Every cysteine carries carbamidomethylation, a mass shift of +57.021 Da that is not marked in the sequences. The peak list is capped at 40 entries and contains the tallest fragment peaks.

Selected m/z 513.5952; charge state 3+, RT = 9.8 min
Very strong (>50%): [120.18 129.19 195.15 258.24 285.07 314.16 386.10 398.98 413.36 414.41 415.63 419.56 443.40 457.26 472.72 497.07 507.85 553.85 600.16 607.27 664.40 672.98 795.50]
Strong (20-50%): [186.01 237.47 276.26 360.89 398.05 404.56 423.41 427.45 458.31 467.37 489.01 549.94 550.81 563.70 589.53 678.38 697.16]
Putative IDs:
- GHLRPSFHGHHEK [very high]
PTMs: none
Formula: C68H99N25O17
Calculated mass: 1537.7651 Da
Precursor mass error: -0.8 ppm
Intensity explained: 32%
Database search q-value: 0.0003
Taxon: Homo sapiens
Order not fixed by the main ion series: G1-H2, L3-F7, G9-H10
Fragment ions:
m/z 120.18: imm(F)
m/z 129.19: y1-H2O
m/z 195.15: b2
m/z 276.26: y2
m/z 413.36: y3
m/z 507.85: precursor-H2O+++
m/z 563.70: b10++
m/z 607.27: y5
m/z 672.98: y11++
m/z 697.16: b12++
m/z 795.50: b7

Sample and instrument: The analysed material came from Homo sapiens. The digesting enzyme was trypsin. Source instrument: Orbitrap Fusion. Fragment tolerance: 0.5 m/z.